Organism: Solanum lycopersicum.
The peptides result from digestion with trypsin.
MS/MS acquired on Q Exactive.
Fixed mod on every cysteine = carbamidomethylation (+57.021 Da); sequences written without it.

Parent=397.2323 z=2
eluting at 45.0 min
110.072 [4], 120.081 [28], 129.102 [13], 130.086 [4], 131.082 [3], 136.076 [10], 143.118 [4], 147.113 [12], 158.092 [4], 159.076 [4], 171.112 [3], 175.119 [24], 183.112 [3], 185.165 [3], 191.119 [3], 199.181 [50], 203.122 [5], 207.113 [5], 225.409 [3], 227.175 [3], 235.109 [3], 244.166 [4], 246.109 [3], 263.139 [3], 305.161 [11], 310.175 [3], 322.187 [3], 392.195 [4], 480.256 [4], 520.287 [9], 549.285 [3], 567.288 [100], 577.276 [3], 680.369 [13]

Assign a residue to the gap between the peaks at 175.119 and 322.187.
The gap equals 147.068 and corresponds to phenylalanine (F), which has a residue mass of 147.068.

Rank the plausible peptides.
IISASFR - confident

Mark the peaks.
m/z 120.081: imm F
m/z 131.082: int. SA-CO
m/z 158.092: y_1-NH3
m/z 159.076: int. SA
m/z 175.119: y_1
m/z 199.181: a_2
m/z 207.113: int. SF-CO
m/z 227.175: b_2
m/z 235.109: int. SF
m/z 246.109: int. SAS
m/z 305.161: y_2-NH3
m/z 322.187: y_2
m/z 392.195: y_3-NH3
m/z 480.256: y_4
m/z 567.288: y_5
m/z 680.369: y_6

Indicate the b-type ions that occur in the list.
b2.

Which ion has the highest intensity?
The ion y_5 gives the peak at m/z 567.288; it corresponds to the last 5 residues (SASFR), charge 1+.

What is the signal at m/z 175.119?
The identity of the m/z 175.119 peak is y_1: the last residue (R), charge 1+.